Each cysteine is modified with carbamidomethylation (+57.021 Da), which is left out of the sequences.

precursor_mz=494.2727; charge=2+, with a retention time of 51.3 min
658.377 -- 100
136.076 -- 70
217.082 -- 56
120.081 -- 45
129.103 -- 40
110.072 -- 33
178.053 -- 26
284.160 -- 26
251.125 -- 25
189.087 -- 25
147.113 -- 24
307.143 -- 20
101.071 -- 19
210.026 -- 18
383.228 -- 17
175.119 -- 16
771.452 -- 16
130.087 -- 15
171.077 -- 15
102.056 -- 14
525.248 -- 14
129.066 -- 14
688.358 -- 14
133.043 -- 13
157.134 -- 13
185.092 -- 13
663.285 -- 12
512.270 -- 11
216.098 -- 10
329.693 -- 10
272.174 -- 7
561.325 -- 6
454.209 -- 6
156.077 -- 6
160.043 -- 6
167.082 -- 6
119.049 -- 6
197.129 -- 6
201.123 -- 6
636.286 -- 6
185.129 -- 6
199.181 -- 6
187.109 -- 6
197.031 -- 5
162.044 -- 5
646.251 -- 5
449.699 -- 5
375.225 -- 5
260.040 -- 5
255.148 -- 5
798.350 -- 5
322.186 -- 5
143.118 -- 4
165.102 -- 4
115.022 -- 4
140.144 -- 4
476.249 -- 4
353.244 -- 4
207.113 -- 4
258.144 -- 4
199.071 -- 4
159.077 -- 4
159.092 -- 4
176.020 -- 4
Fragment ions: E immonium 102.056 | y1-H2O 129.103 | y1-NH3 130.087 | y1 147.113 | a2 189.087 | b2-H2O 199.071 | b2 217.082 | y2-H2O 258.144 | int(PSV) 284.160 | y6++ 329.693 | y3 375.225 | int(PSVV) 383.228 | int(PSVVE) 512.270 | y5 561.325 | y6 658.377
Best hit: TDIPSVVEK
Estimated confidence: high, 99%
Close rivals: none
PTMs: none

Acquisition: The sample analysed here came from Rosa x damascena. Conditions of this sample: material: stem cell-derived exosome; extract: SDS-PAGE in-gel tryptic digest. Enzymatic digestion was performed using trypsin. The spectra were recorded on Q Exactive.